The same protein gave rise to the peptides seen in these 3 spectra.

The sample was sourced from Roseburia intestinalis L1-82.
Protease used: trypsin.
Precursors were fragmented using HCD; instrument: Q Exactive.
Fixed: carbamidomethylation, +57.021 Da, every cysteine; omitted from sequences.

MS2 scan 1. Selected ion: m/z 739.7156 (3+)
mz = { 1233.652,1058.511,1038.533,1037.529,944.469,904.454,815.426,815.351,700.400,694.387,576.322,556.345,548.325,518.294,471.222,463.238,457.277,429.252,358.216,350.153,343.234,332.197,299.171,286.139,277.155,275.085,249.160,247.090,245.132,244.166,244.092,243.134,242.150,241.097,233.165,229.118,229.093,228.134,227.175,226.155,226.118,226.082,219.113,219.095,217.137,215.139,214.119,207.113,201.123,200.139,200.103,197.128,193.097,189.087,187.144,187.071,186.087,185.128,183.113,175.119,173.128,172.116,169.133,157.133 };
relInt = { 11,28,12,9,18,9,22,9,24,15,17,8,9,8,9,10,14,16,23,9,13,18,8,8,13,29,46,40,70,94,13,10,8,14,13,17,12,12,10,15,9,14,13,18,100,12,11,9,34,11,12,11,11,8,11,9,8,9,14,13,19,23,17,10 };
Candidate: MLIAFLENNLNEDGSVNVPK
Confidence: 0.99
Peak assignments: a(2) 217.137; y(2) 244.166; b(2) 245.132; y(10) 1058.511; y(7) 700.400; b(3) 358.216; y(8) 815.426; y(9) 944.469; internal IAF 332.197; b(5) 576.322; b(4) 429.252; y(2)-H2O 226.155; y(4) 457.277; y(3) 343.234; internal LENN 471.222; a(5) 548.325; y(5) 556.345

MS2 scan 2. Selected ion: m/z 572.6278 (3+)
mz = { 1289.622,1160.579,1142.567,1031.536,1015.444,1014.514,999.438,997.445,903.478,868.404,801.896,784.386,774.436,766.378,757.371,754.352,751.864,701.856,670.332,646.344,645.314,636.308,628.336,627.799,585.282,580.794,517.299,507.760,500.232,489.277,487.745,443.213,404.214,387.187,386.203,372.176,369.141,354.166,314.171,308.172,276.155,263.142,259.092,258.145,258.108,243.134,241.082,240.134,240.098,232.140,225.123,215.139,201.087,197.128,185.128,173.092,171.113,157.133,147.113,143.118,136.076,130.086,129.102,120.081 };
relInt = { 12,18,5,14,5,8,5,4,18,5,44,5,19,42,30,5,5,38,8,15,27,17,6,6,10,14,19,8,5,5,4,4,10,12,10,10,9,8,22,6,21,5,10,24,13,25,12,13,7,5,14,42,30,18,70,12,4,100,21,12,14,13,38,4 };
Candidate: LAELEEQEKELQEK
Confidence: 0.99
Peak assignments: a(2) 157.133; b(2) 185.128; y(13)++ 801.896; internal EL-CO 215.139; y(12)++ 766.378; y(1)-H2O 129.102; y(11)++ 701.856; internal AE 201.087; y(12)-H2O++ 757.371; y(10)++ 645.314; internal EL 243.134; y(2)-H2O 258.145; b(3) 314.171; y(1) 147.113; y(2) 276.155; y(6) 774.436; y(4) 517.299; y(7) 903.478; y(9) 1160.579; y(10)-H2O++ 636.308; y(5) 646.344; internal EL-H2O 225.123; y(9)++ 580.794; y(8) 1031.536; y(1)-NH3 130.086; internal EQ 258.108; internal AE-CO 173.092; y(10) 1289.622; y(3)-NH3 387.187; internal EE-H2O 241.082; y(3) 404.214; y(3)-H2O 386.203; internal ELE 372.176; internal EE 259.092; y(8)-NH3++ 507.760; internal ELE-H2O 354.166; y(8)-NH3 1014.514; internal EQ-H2O 240.098; y(5)-H2O 628.336; internal LEEQ 500.232; y(9)-H2O 1142.567; internal AELE 443.213

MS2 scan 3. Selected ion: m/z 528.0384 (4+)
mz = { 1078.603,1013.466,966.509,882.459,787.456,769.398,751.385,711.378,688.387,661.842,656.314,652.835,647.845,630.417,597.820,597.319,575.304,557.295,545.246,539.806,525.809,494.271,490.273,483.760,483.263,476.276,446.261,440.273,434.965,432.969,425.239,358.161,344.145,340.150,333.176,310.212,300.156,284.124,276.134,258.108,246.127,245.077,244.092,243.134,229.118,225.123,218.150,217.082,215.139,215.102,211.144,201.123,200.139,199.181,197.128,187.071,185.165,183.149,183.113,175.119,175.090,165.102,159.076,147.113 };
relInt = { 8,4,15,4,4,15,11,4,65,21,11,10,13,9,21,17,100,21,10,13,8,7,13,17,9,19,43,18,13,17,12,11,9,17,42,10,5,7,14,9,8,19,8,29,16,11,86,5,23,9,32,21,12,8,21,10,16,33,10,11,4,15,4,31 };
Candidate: FQDHKLPLVDEVIELDAK
Confidence: 0.99
Peak assignments: y(5) 575.304; y(2) 218.150; y(6) 688.387; y(4) 446.261; y(3) 333.176; internal LP-CO 183.149; internal LP 211.144; y(1) 147.113; internal IE 243.134; internal IE-CO 215.139; y(5)-H2O 557.295; b(11)++ 661.842; y(2)-NH3 201.123; b(10)++ isotope 597.820; internal DE 245.077; b(10)++ 597.319; internal ELD-H2O 340.150; internal EV 229.118; b(6) 769.398; b(2) 276.134; b(9)++ 539.806; b(8)++ 490.273; y(2)-H2O 200.139; internal PLVD 425.239; b(6)-H2O 751.385; internal IE-H2O 225.123; internal ELD 358.161; b(5) 656.314; internal PLV 310.212; b(11)-H2O++ 652.835; internal DA 187.071; internal VDE 344.145; internal VD 215.102; internal QD 244.092; b(9) 1078.603; internal DHKL 494.271; internal LDA 300.156; internal DE-CO 217.082; internal DA-CO 159.076; b(12)++ 711.378; y(7) 787.456

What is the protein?
Serine--tRNA ligase (serS, C7G6M6).

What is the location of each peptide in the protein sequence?
FQDHKLPLVDEVIELDAK (22-39), LAELEEQEKELQEK (87-100), MLIAFLENNLNEDGSVNVPK (394-413).

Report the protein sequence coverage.
52 of 429 residues, which is 12%.